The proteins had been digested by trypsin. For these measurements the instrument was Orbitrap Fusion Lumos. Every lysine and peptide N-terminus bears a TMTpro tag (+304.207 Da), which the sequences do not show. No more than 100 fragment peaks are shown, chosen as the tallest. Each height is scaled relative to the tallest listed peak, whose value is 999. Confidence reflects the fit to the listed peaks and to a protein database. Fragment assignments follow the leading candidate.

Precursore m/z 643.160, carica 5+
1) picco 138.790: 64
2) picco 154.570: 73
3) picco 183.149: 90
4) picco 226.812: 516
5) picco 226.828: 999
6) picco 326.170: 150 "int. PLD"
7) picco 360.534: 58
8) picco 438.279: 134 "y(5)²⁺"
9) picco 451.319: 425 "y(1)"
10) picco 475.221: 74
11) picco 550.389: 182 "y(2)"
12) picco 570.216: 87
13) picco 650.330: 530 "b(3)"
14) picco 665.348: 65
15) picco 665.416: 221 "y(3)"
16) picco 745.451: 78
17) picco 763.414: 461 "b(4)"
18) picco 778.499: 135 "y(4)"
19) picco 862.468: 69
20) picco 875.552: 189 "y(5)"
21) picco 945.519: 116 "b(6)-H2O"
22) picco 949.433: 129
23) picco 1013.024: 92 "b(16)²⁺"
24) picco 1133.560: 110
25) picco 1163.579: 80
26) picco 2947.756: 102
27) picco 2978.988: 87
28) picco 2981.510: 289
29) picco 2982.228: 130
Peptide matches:
- ETDIVTLPIQHDSAAELAQPLDVK, probability 90%
PTMs: only the fixed ones | Molecular formula: C130[13C]14H237N31[15N]4O46 | Share of listed intensity explained: 46% | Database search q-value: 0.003 | Observed mass: 3210.764 Da